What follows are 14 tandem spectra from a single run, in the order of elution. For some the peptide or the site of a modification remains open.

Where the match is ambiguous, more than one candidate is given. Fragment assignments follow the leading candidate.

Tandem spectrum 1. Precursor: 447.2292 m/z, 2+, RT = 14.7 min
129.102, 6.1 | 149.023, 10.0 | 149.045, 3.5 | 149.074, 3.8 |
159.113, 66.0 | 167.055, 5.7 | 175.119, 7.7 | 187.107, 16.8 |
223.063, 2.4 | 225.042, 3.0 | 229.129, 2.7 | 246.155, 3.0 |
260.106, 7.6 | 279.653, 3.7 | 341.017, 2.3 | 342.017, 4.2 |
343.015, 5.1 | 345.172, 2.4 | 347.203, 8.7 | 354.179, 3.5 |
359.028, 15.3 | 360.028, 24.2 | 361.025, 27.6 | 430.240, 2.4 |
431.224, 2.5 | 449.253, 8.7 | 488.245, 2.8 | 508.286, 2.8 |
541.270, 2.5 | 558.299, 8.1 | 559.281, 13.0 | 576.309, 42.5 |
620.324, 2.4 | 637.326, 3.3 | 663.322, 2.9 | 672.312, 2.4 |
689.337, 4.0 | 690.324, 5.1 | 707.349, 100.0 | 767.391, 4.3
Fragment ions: 159.113 a(2) | 175.119 y(1) | 187.107 b(2) | 229.129 y(2)-17 | 246.155 y(2) | 260.106 internal MQ | 279.653 y(5)-18^2 | 345.172 y(6)-18^2 | 347.203 y(3) | 354.179 y(6)^2 | 430.240 y(4)-18 | 431.224 y(4)-17 | 558.299 y(5)-18 | 559.281 y(5)-17 | 576.309 y(5) | 689.337 y(6)-18 | 690.324 y(6)-17 | 707.349 y(6)
Likeliest peptide: SVMQTTAR
Match probability: 99%
Competing matches: n/a
PTMs: none
Precursor mass error: +0.2 ppm
Intensity explained: 67%
Backbone bonds with an ion: 5 of 7
Protein: Dynein heavy chain (SS50377_11139, V6M597)
Protein's organism: Spironucleus salmonicida
Order not fixed by the main ion series: S1-V2, Q4-T5

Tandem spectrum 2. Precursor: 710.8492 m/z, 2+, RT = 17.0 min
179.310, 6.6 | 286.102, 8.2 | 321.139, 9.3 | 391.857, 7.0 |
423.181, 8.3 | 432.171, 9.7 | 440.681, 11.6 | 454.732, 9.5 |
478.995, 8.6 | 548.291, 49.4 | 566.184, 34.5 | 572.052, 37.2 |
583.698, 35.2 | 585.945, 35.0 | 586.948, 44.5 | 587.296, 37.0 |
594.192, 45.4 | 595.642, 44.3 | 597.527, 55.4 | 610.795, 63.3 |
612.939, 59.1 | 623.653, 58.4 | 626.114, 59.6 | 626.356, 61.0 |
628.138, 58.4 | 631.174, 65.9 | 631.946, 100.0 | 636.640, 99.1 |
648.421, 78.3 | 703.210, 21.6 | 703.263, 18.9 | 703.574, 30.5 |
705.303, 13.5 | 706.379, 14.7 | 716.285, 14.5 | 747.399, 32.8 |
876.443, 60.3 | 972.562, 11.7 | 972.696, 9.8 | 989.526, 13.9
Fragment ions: 286.102 b(3)-18 | 432.171 b(4) | 747.399 y(6) | 876.443 y(7) | 989.526 y(8)
Likeliest peptide: SSEQLEISDREK
Match probability: 90%
Competing matches: n/a
PTMs: none
Precursor mass error: -0.2 ppm
Intensity explained: 9%
Backbone bonds with an ion: 3 of 11
Protein: Dynein regulatory complex subunit 7 C-terminal domain-containing protein (SS50377_14676, V6LNV6)
Protein's organism: Spironucleus salmonicida
Order not fixed by the main ion series: S1-Q4, I7-K12

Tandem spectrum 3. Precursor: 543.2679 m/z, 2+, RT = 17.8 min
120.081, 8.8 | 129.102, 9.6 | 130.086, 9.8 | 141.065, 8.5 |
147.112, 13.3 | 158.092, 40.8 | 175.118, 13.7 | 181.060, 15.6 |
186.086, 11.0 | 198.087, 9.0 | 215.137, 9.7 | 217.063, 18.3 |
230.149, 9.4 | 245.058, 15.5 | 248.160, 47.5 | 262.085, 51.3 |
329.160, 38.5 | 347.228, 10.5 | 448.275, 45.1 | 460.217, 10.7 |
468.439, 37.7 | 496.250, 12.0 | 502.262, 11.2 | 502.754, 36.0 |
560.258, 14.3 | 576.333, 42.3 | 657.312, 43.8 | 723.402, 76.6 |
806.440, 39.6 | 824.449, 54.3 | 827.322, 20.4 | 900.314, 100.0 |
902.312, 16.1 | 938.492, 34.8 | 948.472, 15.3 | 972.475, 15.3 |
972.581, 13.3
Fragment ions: 120.081 imm. F | 129.102 y(1)-18 | 130.086 y(1)-17 | 147.112 y(1) | 198.087 b(2)-64 | 230.149 y(2)-18 | 245.058 b(2)-17 | 248.160 y(2) | 262.085 b(2) | 347.228 y(3) | 448.275 y(4) | 576.333 y(5) | 723.402 y(6) | 806.440 y(7)-18 | 824.449 y(7) | 938.492 y(8)
Likeliest peptide: M(+15.99)NTFQTVTK
Match probability: 99%
Competing matches: n/a
PTMs: oxidation on M1
Precursor mass error: -1.0 ppm
Intensity explained: 49%
Backbone bonds with an ion: 8 of 8
Protein: Uncharacterized protein (SS50377_26404, V6LT28)
Protein's organism: Spironucleus salmonicida
Order not fixed by the main ion series: none

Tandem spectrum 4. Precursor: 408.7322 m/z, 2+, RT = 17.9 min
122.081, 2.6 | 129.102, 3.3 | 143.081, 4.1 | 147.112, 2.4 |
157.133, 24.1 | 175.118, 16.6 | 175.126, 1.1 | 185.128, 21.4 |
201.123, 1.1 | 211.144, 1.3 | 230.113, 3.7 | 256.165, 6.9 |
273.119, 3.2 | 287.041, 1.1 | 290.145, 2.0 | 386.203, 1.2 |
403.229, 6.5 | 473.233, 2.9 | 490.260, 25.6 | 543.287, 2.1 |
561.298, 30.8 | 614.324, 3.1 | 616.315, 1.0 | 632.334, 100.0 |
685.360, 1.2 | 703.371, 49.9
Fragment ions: 143.081 internal AA | 157.133 a(2) | 175.118 y(1) | 185.128 b(2) | 201.123 internal SL | 230.113 internal AAS | 256.165 b(3) | 273.119 y(2)-17 | 290.145 y(2) | 386.203 y(3)-17 | 403.229 y(3) | 473.233 y(4)-17 | 490.260 y(4) | 543.287 y(5)-18 | 561.298 y(5) | 614.324 y(6)-18 | 632.334 y(6) | 685.360 y(7)-18 | 703.371 y(7)
Likeliest peptide: LAAASLDR
Match probability: 99%
Competing matches: n/a
PTMs: none
Precursor mass error: -0.3 ppm
Intensity explained: 96%
Backbone bonds with an ion: 7 of 7
Protein: Intraflagellar transport protein 172 (SS50377_13884, V6LNU0)
Protein's organism: Spironucleus salmonicida
Order not fixed by the main ion series: none

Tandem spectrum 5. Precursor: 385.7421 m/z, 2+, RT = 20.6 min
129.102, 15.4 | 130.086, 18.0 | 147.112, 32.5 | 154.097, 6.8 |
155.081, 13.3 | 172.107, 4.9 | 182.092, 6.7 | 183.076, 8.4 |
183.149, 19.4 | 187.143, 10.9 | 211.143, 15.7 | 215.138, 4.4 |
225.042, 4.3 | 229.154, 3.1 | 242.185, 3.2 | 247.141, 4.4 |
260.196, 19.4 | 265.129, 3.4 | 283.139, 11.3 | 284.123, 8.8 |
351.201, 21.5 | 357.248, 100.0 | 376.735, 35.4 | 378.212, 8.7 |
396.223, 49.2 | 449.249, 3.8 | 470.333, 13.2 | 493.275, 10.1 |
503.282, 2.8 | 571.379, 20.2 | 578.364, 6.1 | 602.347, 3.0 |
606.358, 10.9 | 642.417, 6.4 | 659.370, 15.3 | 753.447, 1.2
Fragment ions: 129.102 y(1)-18 | 130.086 y(1)-17 | 147.112 y(1) | 172.107 a(2) | 182.092 b(2)-18 | 183.076 b(2)-17 | 183.149 internal LP-28 | 187.143 internal TL-28 | 211.143 internal LP | 215.138 internal TL | 242.185 y(2)-18 | 260.196 y(2) | 283.139 b(3)-18 | 284.123 b(3)-17 | 357.248 y(3) | 376.735 precursor-18^2 | 396.223 b(4)-18 | 470.333 y(4) | 493.275 b(5)-18 | 571.379 y(5) | 606.358 b(6)-18 | 642.417 y(6)
Likeliest peptide: QATLPLK
Match probability: 50%
Competing matches: QATIPIK, 50%

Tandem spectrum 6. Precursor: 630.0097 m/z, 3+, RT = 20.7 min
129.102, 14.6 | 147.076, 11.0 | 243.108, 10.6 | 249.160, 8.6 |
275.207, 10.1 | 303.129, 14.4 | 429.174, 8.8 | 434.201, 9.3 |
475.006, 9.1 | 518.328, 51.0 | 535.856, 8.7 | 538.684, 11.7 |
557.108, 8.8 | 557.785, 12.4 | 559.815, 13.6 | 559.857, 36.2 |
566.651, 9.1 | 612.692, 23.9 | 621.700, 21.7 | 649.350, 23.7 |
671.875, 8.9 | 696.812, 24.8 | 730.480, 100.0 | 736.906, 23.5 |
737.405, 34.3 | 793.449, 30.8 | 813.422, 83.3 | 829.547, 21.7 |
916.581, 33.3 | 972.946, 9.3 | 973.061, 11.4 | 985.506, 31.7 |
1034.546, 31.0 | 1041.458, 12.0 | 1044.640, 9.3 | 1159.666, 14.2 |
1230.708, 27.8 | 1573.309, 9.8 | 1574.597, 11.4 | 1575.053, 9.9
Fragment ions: 129.102 y(1)-18 | 147.076 a(2) | 243.108 internal NQ | 275.207 y(2) | 303.129 b(3) | 429.174 internal NQAD | 518.328 y(5) | 730.480 y(7) | 736.906 y(14)^2 | 737.405 y(14)^2 13C | 793.449 y(15)^2 | 829.547 y(8) | 916.581 y(9) | 1041.458 b(10)-18 | 1044.640 y(10) | 1159.666 y(11) | 1230.708 y(12)
Likeliest peptide: SSQLNQADQSVVIGSVKK
Match probability: 99%
Competing matches: n/a
PTMs: none
Precursor mass error: +0.6 ppm
Intensity explained: 50%
Backbone bonds with an ion: 10 of 17
Order not fixed by the main ion series: S1-Q3, N5-Q6, V12-I13, G14-V16

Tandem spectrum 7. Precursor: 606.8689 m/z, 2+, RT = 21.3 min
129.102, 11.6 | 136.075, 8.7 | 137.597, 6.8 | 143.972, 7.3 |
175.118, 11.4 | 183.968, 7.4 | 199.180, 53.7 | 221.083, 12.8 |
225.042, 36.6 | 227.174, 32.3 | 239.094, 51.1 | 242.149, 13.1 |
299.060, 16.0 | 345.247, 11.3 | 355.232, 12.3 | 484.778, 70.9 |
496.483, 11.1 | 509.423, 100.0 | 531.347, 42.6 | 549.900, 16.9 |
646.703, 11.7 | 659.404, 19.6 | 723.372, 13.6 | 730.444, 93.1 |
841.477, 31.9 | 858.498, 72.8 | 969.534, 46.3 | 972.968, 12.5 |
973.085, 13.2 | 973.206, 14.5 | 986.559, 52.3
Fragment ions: 129.102 y(1)-18 | 199.180 a(2) | 227.174 b(2) | 242.149 internal LQ | 345.247 y(3) | 355.232 b(3) | 484.778 y(9)-18^2 | 531.347 y(5) | 659.404 y(6) | 730.444 y(7) | 841.477 y(8)-17 | 858.498 y(8) | 969.534 y(9)-17 | 986.559 y(9)
Likeliest peptide: ILQQAQSVVVK
Match probability: 99%
Competing matches: n/a
PTMs: none
Precursor mass error: -0.4 ppm
Intensity explained: 62%
Backbone bonds with an ion: 6 of 10
Order not fixed by the main ion series: S7-V8, V9-K11

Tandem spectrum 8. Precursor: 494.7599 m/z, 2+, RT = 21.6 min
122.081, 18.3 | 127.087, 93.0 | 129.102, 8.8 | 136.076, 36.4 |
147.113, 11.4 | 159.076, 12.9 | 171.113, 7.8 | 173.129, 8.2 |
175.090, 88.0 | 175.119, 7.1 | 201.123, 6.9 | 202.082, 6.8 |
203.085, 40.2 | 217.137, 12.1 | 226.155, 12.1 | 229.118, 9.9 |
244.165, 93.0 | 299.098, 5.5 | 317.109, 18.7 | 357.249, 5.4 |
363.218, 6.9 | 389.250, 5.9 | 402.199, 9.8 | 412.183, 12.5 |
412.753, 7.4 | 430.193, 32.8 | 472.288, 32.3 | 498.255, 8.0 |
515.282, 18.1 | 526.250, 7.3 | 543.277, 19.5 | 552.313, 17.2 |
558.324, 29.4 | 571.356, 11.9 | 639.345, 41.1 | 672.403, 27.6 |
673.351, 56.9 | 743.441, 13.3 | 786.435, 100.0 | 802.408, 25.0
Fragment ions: 129.102 y(1)-18 | 147.113 y(1) | 175.090 a(2) | 201.123 internal LD-28 | 202.082 internal SN | 203.085 b(2) | 226.155 y(2)-18 | 229.118 internal LD | 244.165 y(2) | 299.098 internal DSN-18 | 317.109 internal DSN | 357.249 y(3) | 430.193 internal LDSN | 558.324 y(5) | 673.351 y(6) | 786.435 y(7)
Likeliest peptide: AMLDSNIPK
Match probability: 99%
Competing matches: n/a
PTMs: none
Precursor mass error: -0.7 ppm
Intensity explained: 53%
Backbone bonds with an ion: 6 of 8
Protein: Dynein heavy chain (SS50377_18281, V6LE55)
Protein's organism: Spironucleus salmonicida
Order not fixed by the main ion series: A1-M2, S5-N6
Likely interfering peptide: DAYSYTLR (2+), giving 175.119 y(1) | 389.250 y(3) | 552.313 y(4) | 639.345 y(5) | 802.408 y(6)

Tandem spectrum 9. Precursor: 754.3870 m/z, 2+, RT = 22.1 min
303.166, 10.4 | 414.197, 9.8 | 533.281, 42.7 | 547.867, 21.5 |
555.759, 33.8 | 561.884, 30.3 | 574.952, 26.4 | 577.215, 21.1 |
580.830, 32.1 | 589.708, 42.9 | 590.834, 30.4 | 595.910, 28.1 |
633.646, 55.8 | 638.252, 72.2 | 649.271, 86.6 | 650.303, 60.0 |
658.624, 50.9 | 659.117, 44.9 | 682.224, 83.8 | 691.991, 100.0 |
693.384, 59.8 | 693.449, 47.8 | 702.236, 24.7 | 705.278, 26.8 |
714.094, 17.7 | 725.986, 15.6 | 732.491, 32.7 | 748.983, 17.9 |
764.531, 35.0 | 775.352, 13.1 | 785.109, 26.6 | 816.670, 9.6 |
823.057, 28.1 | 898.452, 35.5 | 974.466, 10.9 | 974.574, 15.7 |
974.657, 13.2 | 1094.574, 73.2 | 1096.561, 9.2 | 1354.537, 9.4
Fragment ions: 414.197 b(4) | 533.281 y(4) | 898.452 y(7) | 1094.574 y(9)
Likeliest peptide: LGDQPVEVHPNFR
Match probability: 90%
Competing matches: n/a
PTMs: none
Precursor mass error: +1.0 ppm
Intensity explained: 11%
Backbone bonds with an ion: 3 of 12
Protein: Dynein heavy chain (SS50377_13758, V6LR57)
Protein's organism: Spironucleus salmonicida
Order not fixed by the main ion series: L1-Q4, P5-V6, E7-H9, P10-R13

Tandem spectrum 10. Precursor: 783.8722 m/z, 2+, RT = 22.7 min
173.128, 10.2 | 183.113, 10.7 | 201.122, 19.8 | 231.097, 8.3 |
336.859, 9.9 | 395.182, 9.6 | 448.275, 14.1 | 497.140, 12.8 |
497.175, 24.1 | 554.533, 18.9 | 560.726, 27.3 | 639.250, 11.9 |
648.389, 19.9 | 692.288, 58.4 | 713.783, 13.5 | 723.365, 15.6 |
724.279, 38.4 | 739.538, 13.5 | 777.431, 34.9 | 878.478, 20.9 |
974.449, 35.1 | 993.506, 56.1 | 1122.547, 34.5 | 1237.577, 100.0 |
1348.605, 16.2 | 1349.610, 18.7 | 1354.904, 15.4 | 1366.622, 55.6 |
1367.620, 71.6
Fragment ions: 173.128 a(2) | 183.113 b(2)-18 | 201.122 b(2) | 231.097 internal TE | 448.275 y(4) | 648.389 y(6) | 777.431 y(7) | 878.478 y(8) | 993.506 y(9) | 1122.547 y(10) | 1237.577 y(11) | 1348.605 y(12)-18 | 1349.610 y(12)-18 13C | 1366.622 y(12) | 1367.620 y(12) 13C
Likeliest peptide: VTEDEDTESLLSTK
Match probability: 99%
Competing matches: n/a
PTMs: none
Precursor mass error: -0.6 ppm
Intensity explained: 62%
Backbone bonds with an ion: 8 of 13
Protein: Dynein heavy chain (SS50377_18281, V6LE55)
Protein's organism: Spironucleus salmonicida
Order not fixed by the main ion series: V1-T2, S9-L10, L11-K14

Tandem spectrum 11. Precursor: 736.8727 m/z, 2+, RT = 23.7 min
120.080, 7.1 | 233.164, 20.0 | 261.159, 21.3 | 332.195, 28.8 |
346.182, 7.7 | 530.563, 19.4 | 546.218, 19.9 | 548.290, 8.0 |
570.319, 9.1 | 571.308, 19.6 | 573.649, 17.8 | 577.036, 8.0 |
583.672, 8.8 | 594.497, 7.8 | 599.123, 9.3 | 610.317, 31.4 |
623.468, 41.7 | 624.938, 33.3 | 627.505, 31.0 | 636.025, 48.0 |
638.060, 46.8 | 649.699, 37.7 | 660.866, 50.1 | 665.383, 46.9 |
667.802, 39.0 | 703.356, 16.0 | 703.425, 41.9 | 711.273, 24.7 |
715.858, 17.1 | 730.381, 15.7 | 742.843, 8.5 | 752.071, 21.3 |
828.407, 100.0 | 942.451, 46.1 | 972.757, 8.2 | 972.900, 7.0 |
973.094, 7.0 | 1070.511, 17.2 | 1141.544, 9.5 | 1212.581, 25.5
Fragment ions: 120.080 imm. F | 233.164 a(2) | 261.159 b(2) | 332.195 b(3) | 346.182 y(4) | 828.407 y(8) | 942.451 y(9) | 1070.511 y(10) | 1141.544 y(11) | 1212.581 y(12)
Likeliest peptide: IFAAQNPAWQGGGR
Match probability: 90%
Competing matches: n/a
PTMs: none
Precursor mass error: -0.8 ppm
Intensity explained: 29%
Backbone bonds with an ion: 6 of 13
Protein: Midasin (SS50377_17049, V6LRF6)
Protein's organism: Spironucleus salmonicida
Order not fixed by the main ion series: I1-F2, P7-Q10, G11-R14

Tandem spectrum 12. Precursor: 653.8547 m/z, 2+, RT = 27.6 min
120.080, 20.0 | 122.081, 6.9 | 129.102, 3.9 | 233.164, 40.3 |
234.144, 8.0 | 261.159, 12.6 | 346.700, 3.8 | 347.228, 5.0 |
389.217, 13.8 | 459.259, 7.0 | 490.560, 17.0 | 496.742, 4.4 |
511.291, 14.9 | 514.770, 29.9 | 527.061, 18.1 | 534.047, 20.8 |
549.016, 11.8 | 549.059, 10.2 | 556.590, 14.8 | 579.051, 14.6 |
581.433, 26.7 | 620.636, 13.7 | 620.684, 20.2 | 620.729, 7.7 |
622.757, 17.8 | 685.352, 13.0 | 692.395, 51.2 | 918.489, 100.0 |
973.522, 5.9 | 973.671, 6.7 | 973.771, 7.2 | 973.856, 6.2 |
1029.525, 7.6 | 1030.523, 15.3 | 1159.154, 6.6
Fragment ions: 120.080 imm. F | 129.102 y(1)-18 | 233.164 a(2) | 234.144 y(2) | 261.159 b(2) | 346.700 y(6)^2 | 347.228 y(3) | 389.217 b(3) | 459.259 internal PTFI | 514.770 y(9)-18^2 | 685.352 internal PEPTFI | 692.395 y(6) | 918.489 y(8) | 1029.525 y(9)-17
Likeliest peptide: FLQPEPTFISK
Match probability: 99%
Competing matches: n/a
PTMs: none
Precursor mass error: -1.6 ppm
Intensity explained: 54%
Backbone bonds with an ion: 5 of 10
Protein: Dynein heavy chain (SS50377_17131, V6LF91)
Protein's organism: Spironucleus salmonicida
Order not fixed by the main ion series: F1-L2, P4-E5, P6-F8, S10-K11

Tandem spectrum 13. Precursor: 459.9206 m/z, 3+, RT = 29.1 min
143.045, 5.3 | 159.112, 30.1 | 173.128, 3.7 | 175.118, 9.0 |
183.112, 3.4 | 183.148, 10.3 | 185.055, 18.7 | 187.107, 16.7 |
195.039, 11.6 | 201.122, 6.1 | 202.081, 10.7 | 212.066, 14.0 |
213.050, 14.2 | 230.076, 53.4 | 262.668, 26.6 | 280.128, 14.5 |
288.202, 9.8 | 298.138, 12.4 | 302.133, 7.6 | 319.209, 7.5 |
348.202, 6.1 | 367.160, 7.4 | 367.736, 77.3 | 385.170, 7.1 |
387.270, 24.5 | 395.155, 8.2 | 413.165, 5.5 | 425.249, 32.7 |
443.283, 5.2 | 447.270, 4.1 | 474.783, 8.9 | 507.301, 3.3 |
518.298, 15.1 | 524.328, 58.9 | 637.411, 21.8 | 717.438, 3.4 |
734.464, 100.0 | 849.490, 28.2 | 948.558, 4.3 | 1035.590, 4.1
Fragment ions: 159.112 internal SV-28 | 173.128 internal LS-28 | 175.118 y(1) | 183.112 internal LS-18 | 187.107 internal SV | 201.122 internal LS | 202.081 a(2) | 212.066 b(2)-18 | 213.050 b(2)-17 | 230.076 b(2) | 262.668 y(4)^2 | 288.202 y(2) | 302.133 internal SVD | 319.209 y(5)^2 | 348.202 internal PLH | 367.736 y(6)^2 | 387.270 y(3) | 413.165 b(4)-17 | 425.249 y(7)^2 | 447.270 internal PLHV | 474.783 y(8)^2 | 507.301 y(4)-17 | 518.298 y(9)^2 | 524.328 y(4) | 637.411 y(5) | 717.438 y(6)-17 | 734.464 y(6) | 849.490 y(7) | 948.558 y(8) | 1035.590 y(9)
Likeliest peptide: DNLSVDPLHVLR
Match probability: 99%
Competing matches: n/a
PTMs: none
Precursor mass error: -0.9 ppm
Intensity explained: 86%
Backbone bonds with an ion: 10 of 11
Protein: Clathrin heavy chain (SS50377_14164, V6LQ88)
Protein's organism: Spironucleus salmonicida
Order not fixed by the main ion series: D1-N2

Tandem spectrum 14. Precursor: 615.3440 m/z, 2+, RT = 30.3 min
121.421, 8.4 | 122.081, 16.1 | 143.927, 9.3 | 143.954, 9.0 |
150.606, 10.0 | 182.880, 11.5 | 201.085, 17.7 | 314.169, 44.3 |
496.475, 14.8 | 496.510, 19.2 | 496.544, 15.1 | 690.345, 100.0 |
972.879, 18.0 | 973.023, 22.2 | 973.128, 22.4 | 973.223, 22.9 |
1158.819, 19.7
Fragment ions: 201.085 b(2) | 314.169 b(3) | 690.345 y(6)
Likeliest peptide: AEILIPVDMTK
Match probability: 90%
Competing matches: n/a
PTMs: none
Precursor mass error: -0.2 ppm
Intensity explained: 43%
Backbone bonds with an ion: 3 of 10
Protein: Chromodomain helicase-DNA-binding protein (SS50377_16913, V6LG44)
Protein's organism: Spironucleus salmonicida
Order not fixed by the main ion series: A1-E2, P6-K11

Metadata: Material from Spironucleus salmonicida was analysed. The sample: extract: native anti-HA co-immunoprecipitation eluate. Proteins were subjected to digestion with trypsin. Recorded on Orbitrap Fusion Lumos.